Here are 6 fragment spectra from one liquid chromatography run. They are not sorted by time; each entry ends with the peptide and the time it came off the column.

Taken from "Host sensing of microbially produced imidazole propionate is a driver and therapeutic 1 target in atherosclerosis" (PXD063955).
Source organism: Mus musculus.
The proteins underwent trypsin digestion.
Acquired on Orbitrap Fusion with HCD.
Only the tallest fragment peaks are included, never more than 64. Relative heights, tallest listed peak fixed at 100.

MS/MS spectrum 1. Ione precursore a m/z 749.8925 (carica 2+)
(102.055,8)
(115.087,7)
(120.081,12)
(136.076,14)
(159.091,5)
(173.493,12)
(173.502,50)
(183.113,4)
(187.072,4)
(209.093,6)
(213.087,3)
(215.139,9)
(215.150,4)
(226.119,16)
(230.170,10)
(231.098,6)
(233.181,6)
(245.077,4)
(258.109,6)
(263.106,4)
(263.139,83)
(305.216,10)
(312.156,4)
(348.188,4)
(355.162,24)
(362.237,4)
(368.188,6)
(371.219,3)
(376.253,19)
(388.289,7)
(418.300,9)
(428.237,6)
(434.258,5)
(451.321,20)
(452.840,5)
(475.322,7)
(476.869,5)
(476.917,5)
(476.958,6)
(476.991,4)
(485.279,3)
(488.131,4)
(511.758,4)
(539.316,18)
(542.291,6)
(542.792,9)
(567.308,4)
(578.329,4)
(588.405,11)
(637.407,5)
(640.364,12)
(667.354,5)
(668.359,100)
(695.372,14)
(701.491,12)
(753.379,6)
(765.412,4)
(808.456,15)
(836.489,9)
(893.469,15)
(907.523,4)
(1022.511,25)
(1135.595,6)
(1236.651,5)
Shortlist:
1) [TMTpro]-AYEPQELTPF | 99%
Explained peaks: 102.055 [imm E], 120.081 [imm F], 136.076 [imm Y], 215.139 [int. LT], 226.119 [int. PQ], 258.109 [int. QE], 263.139 [y_2], 305.216 [cleaved tag], 355.162 [int. EPQ], 376.253 [b_1], 539.316 [b_2], 640.364 [a_3], 668.359 [b_3], 765.412 [b_4], 893.469 [b_5], 1022.511 [b_6], 1135.595 [b_7], 1236.651 [b_8]
RT (min): 247.3

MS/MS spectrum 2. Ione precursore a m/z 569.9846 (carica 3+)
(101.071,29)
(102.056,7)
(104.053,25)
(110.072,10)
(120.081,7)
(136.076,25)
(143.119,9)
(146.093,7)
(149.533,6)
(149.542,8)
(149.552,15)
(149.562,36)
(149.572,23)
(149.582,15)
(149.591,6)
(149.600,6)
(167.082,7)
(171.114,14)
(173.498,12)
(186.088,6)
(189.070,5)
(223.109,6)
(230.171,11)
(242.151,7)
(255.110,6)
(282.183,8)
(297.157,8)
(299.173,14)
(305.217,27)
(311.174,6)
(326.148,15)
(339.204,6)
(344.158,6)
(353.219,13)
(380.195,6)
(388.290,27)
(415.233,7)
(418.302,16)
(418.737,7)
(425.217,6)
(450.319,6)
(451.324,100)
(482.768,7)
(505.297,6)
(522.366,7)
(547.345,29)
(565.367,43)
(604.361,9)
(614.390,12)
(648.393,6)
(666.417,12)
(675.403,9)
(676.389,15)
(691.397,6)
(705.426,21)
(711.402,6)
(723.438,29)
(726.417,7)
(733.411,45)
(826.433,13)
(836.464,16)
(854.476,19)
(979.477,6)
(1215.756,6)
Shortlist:
1) AGQSVIGLQMGTNK[TMTpro] | 99%
Explained peaks: 101.071 [a_2], 104.053 [imm M], 299.173 [int. GLQ], 305.217 [cleaved tag], 326.148 [b_4-H2O], 344.158 [b_4], 353.219 [y_4-H2O++], 418.737 [y_5-H2O++], 425.217 [b_5-H2O], 451.324 [y_1], 482.768 [y_6-H2O++], 565.367 [y_2], 666.417 [y_3], 705.426 [y_4-H2O], 723.438 [y_4], 726.417 [b_8], 836.464 [b_9-H2O], 854.476 [b_9]
RT (min): 126.2

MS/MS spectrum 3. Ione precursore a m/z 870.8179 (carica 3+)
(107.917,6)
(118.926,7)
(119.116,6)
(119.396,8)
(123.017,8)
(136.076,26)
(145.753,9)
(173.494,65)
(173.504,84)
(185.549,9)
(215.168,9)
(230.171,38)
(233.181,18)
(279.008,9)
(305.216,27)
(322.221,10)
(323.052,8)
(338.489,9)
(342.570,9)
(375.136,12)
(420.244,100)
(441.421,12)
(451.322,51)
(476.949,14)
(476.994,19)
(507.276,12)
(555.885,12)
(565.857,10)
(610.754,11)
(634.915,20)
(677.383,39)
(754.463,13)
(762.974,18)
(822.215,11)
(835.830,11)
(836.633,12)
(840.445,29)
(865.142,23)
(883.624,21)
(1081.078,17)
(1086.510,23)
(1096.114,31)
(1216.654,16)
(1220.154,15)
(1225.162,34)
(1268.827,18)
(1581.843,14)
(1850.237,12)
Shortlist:
1) [TMTpro]-N[Deamidated]SVAYMDQQTGNLK[TMTpro]K[TMTpro] | 99%
Explained peaks: 136.076 [imm Y], 305.216 [cleaved tag], 375.136 [int. MDQ], 420.244 [b_1], 451.322 [y_1], 507.276 [b_2], 555.885 [y_4++], 634.915 [y_6++], 677.383 [b_4], 754.463 [y_8-NH3++], 762.974 [y_8++], 840.445 [b_5], 865.142 [precursor-NH3+++], 883.624 [y_2], 1086.510 [b_7], 1096.114 [y_14++], 1268.827 [y_6]
RT (min): 132.4

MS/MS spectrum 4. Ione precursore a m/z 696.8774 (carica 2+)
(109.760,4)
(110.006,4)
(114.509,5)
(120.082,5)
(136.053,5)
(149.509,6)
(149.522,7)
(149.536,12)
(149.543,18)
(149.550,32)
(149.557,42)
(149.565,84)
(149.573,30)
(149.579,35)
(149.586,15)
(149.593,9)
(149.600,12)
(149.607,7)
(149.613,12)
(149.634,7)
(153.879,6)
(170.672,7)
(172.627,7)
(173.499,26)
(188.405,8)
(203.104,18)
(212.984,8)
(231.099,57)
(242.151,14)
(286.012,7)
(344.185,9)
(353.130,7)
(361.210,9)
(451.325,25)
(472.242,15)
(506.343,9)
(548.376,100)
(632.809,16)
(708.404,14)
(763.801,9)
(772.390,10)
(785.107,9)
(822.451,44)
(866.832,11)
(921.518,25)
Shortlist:
1) TEIQVNC[Carbamidomethyl]PK[TMTpro] | 99%
Explained peaks: 203.104 [a_2], 231.099 [b_2], 344.185 [b_3], 451.325 [y_1], 472.242 [b_4], 548.376 [y_2], 708.404 [y_3], 822.451 [y_4], 921.518 [y_5]
RT (min): 62.3

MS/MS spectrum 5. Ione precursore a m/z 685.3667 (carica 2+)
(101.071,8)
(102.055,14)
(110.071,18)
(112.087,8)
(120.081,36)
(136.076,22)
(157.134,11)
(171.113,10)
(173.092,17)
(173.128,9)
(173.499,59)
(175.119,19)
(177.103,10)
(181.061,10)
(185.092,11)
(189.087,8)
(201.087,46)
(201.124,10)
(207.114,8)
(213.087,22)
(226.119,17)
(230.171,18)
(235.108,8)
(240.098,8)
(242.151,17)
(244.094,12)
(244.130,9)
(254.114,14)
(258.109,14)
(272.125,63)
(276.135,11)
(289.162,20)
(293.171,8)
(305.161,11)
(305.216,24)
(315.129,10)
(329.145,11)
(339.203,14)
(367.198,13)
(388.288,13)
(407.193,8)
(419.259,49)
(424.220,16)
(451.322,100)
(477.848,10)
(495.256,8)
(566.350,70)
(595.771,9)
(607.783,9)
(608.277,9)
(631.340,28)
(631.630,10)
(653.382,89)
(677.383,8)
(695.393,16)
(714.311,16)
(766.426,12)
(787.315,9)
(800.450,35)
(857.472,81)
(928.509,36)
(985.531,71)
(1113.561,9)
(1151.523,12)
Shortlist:
1) EAALGAGFSDK[TMTpro] | 99%
Explained peaks: 102.055 [a_1], 120.081 [imm F], 171.113 [int. LG], 173.092 [a_2], 201.087 [b_2], 207.114 [int. FS-CO], 235.108 [int. FS], 242.151 [int. ALG], 244.130 [a_3], 254.114 [b_3-H2O], 272.125 [b_3], 276.135 [int. AGF], 305.216 [cleaved tag], 367.198 [b_4-H2O], 424.220 [b_5-H2O], 451.322 [y_1], 495.256 [b_6-H2O], 566.350 [y_2], 653.382 [y_3], 800.450 [y_4], 857.472 [y_5], 928.509 [y_6], 985.531 [y_7]
RT (min): 100.1

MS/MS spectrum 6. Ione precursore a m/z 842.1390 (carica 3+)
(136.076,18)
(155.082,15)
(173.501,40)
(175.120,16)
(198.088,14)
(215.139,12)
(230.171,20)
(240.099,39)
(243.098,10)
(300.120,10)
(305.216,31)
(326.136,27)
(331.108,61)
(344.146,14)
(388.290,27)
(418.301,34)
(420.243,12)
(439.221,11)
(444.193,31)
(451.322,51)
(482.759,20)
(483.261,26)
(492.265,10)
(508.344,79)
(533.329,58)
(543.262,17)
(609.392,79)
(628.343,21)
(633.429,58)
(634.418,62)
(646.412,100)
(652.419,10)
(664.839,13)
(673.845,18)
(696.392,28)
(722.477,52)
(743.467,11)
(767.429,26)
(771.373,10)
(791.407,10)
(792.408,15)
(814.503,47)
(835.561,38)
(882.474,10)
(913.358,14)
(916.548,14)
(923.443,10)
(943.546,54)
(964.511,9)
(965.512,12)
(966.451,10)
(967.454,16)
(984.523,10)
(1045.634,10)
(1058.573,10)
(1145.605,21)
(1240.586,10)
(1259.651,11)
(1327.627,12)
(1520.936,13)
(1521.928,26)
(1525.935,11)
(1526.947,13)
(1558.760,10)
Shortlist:
1) [TMTpro]-IDLPAEN[Deamidated]SNSETIIITGK[TMTpro] | 98%
Explained peaks: 215.139 [int. TI], 305.216 [cleaved tag], 418.301 [b_1], 451.322 [y_1], 508.344 [y_2], 533.329 [b_2], 609.392 [y_3], 646.412 [b_3], 722.477 [y_4], 743.467 [b_4], 814.503 [b_5], 835.561 [y_5], 882.474 [y_14-H2O++], 943.546 [b_6], 1058.573 [b_7], 1145.605 [b_8], 1259.651 [b_9], 1558.760 [b_12-H2O]
RT (min): 261.6